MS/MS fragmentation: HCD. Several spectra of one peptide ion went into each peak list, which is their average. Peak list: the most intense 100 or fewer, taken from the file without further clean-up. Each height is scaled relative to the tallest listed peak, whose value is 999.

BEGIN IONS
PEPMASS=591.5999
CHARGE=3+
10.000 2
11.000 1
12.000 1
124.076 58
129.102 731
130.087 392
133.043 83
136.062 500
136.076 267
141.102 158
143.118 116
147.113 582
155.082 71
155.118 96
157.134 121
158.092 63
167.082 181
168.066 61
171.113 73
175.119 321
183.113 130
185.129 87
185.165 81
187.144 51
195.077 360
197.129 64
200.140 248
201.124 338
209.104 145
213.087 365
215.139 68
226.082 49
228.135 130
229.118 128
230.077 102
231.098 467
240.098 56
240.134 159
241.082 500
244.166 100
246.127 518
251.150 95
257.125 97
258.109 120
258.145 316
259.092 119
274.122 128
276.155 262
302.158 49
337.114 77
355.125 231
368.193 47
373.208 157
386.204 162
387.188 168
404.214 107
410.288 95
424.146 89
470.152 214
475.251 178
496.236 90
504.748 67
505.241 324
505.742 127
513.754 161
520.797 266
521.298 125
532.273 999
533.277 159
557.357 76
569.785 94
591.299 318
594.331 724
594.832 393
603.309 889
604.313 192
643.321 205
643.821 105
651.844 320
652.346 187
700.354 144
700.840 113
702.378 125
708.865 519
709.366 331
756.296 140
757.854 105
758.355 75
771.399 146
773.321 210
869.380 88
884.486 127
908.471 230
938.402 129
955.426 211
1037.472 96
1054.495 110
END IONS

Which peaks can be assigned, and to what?
y1 +K	147.113
y2 +E	276.155
y3 +Q	404.214
y4 +A	475.251
y5 +G	532.273
y6 +A	603.309
y6^2	302.158
y7 +V	702.378
y8 +S[+79.9663]	869.380
y10^2 +RI	569.785
y11^2 +F	643.321
y13^2 +ND	757.854
b2 +EE	259.092
y1-18	129.102
y1-17	130.087
y2-18	258.145
y3-18	386.204
y3-17	387.188
y8-98	771.399
y9-98	884.486
y10-98^2	520.797
y11-98^2	594.331
y12-98^2	651.844
y13-98^2	708.865
b2-18	241.082
b3-18	355.125
b4-18	470.152
b6-18	773.321
a2	231.098
internal-VA-28	143.118
internal-VA	171.113
internal-VAG	228.135
internal-ND	230.077
internal-QE-18	240.098
internal-GAQ	257.125
internal-QE	258.109
y10-98^2+i	521.298
y5+i	533.277
y11-98^2+i	594.832
y6+i	604.313
y11^2+i	643.821
y12-98^2+i	652.346
y13-98^2+i	709.366
y13^2+i	758.355

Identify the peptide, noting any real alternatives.
EENDFRIS[+79.9663]VAGAQEK
Chance of being right: 99%
Other possibilities: nothing close

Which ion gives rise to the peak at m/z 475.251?
m/z 475.251 represents y4, namely the last 4 residues (AQEK), charge 1+.

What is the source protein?
Serine/threonine-protein kinase toxin HipA (hipA, P23874), residues 143 to 157.

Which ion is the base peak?
The annotation at m/z 532.273 is y5, which stands for the last 5 residues (GAQEK), charge 1+.

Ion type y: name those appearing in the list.
y1, y2, y3, y4, y5, y6, y7, y8, y10, y11 and y13.